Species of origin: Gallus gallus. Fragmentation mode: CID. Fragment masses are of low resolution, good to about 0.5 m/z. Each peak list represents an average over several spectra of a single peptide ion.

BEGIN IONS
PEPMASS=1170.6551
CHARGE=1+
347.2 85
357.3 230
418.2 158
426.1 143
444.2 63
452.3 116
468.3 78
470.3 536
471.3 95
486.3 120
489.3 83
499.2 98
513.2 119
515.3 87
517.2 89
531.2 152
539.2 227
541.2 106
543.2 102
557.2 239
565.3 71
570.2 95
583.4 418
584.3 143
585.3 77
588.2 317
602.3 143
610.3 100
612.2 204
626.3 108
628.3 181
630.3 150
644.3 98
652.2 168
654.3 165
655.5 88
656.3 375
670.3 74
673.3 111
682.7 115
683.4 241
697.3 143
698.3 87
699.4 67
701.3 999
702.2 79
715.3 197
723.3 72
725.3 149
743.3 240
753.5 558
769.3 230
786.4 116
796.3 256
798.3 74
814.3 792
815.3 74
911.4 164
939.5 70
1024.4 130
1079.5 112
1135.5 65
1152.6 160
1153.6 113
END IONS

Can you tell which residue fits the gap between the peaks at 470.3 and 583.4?
Here the gap is 113.1, a match for leucine or isoleucine (L/I) with its residue mass of 113.1.

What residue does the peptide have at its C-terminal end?
That is lysine (K).

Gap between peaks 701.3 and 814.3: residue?
Here the gap is 113.0, a match for leucine or isoleucine (L/I) with its residue mass of 113.1.

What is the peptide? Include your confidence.
AC[+57.0215]ADAVILPLK
Confidence: 0.99

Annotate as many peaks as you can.
357.3 → y3+
418.2 → b4+
452.3 → y4-H2O+
470.3 → y4+
471.3 → y4+ iso1
570.2 → b6-H2O+
583.4 → y5+
584.3 → y5+ iso1
588.2 → b6+
673.3 → a7+
701.3 → b7+
702.2 → b7+ iso1
753.5 → y7+
786.4 → a8+
796.3 → b8-H2O+
814.3 → b8+
815.3 → b8+ iso1
911.4 → b9+
939.5 → y9+
1152.6 → prec-H2O+

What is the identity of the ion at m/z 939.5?
The peak at m/z 939.5 is the ion y9+, which here means the last 9 residues (ADAVILPLK), charge 1+.

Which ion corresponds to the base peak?
For m/z 701.3, the assignment is b7+: the first 7 residues (ACADAVI), charge 1+.

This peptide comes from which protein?
Vitellogenin-1 (VTG1, P87498), residues 1487 to 1497.